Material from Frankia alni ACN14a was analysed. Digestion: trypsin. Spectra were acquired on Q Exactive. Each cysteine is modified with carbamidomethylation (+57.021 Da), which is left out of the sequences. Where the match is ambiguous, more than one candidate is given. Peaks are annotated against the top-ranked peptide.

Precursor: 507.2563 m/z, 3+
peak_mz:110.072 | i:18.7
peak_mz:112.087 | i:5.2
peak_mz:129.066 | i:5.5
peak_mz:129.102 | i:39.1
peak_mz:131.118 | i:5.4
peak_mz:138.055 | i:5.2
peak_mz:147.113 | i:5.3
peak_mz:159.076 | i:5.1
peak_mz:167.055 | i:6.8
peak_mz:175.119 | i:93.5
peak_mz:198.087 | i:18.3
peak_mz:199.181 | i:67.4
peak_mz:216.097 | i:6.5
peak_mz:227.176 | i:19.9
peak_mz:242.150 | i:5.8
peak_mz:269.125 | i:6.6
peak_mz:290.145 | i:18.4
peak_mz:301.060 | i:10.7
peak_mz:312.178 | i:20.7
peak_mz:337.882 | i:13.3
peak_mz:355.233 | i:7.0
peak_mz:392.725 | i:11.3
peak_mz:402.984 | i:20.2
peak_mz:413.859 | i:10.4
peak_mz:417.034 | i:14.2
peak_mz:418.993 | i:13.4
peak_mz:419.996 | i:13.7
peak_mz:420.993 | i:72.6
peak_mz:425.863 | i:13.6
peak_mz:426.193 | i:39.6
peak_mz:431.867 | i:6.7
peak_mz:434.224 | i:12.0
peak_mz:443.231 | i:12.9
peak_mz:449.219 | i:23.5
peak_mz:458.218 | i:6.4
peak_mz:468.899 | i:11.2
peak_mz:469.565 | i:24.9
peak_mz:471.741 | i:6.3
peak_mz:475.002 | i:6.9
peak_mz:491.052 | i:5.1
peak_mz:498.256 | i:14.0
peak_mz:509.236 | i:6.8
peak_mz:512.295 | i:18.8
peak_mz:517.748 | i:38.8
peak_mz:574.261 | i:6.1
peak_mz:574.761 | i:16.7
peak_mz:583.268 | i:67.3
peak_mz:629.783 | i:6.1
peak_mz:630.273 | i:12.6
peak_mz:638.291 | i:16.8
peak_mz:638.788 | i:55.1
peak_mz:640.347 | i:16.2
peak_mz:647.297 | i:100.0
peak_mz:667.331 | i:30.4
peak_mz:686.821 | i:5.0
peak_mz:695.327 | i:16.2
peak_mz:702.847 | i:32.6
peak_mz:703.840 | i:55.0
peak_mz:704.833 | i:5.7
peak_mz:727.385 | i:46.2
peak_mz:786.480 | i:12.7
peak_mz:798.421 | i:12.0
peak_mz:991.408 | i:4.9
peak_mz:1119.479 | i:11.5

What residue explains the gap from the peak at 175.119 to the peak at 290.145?
gap=115.026; residue=aspartate (D); residue mass=115.027

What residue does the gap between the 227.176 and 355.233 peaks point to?
Peak-to-peak difference 128.057; matches glutamine (Q), residue mass 128.059.

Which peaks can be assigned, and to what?
175.119 (y1), 290.145 (y2), 449.219 (y7^2), 517.748 (y8^2), 583.268 (y9^2), 647.297 (y10^2), 431.867 (y10^3), 703.840 (y11^2), 469.565 (y11^3), 227.176 (b2), 355.233 (b3), 695.327 (y5-NH3), 509.236 (y8-NH3^2), 574.261 (y9-H2O^2), 638.291 (y10-H2O^2), 638.788 (y10-NH3^2), 199.181 (a2), 242.150 (internal-LQ), 110.072 (imm. H), 112.087 (imm. R-NH3)

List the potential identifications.
1. ILQMHANHREDR (prob. 99%)